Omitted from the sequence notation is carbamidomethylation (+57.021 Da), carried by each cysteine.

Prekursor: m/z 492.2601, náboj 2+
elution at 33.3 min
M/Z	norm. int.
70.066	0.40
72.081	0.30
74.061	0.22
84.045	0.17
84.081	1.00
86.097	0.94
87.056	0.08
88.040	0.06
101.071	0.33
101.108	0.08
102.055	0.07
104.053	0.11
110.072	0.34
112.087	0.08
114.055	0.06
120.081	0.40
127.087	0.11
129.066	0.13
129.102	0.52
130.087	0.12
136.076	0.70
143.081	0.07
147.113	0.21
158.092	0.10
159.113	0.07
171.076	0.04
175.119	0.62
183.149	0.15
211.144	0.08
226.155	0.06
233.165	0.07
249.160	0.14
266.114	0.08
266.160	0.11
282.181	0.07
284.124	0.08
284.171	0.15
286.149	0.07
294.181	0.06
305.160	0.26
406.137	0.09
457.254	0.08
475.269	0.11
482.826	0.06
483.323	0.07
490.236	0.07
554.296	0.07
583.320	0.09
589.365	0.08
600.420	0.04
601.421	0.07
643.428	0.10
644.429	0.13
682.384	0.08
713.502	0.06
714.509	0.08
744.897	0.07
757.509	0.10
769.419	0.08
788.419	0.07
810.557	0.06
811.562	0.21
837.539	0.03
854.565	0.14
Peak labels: 84.08: imm K-NH3, 86.10: imm L/I, 129.10: y1-H2O, 110.07: imm H, 72.08: imm V, 74.06: imm T, 147.11: y1, 284.17: y2, 130.09: y1-NH3, 266.16: y2-H2O, 583.32: y5, 682.38: y6, 284.12: b3-H2O, 101.11: imm K, 769.42: y7, 88.04: imm D, 114.06: b1
Sequence: [+42.0106]-ATSVDAIHK
Reliability: near certain
Competing matches: none
Theoretical neutral mass: 982.5084 Da
Intensity explained: 42%
Bond coverage: 6 of 8
Measured neutral mass: 982.506 Da
Residues whose order the peaks leave open: D5-I7

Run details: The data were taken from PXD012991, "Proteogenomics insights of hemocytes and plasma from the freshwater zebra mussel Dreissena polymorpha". This one is from Dreissena polymorpha. The peptides come from proteins digested with trypsin. For these measurements the instrument was Q Exactive.